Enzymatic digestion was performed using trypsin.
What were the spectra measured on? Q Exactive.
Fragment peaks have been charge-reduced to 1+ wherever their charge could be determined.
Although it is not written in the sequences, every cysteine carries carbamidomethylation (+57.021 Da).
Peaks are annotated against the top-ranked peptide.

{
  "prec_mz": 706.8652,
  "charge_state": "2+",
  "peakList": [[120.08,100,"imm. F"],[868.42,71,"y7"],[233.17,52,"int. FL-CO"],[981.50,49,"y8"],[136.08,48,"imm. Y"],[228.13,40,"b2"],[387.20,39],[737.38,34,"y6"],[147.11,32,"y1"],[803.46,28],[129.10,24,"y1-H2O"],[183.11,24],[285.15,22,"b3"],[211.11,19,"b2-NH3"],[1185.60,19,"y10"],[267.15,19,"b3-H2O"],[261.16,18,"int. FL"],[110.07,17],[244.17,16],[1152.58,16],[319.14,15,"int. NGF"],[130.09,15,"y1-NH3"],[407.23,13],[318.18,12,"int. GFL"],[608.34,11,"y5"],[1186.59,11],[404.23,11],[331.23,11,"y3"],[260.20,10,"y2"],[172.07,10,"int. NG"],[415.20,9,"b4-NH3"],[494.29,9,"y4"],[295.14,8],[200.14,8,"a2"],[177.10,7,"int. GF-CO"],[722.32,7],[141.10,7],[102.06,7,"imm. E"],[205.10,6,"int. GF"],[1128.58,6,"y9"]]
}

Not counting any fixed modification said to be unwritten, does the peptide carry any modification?
No, none.

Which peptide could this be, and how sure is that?
* LNGFLMENYALK, 0.99

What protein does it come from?
Insulin-like growth factor 2 mRNA-binding protein 3 (igf2bp3, Q9PW80), residues 139 to 150.

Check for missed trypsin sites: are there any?
No.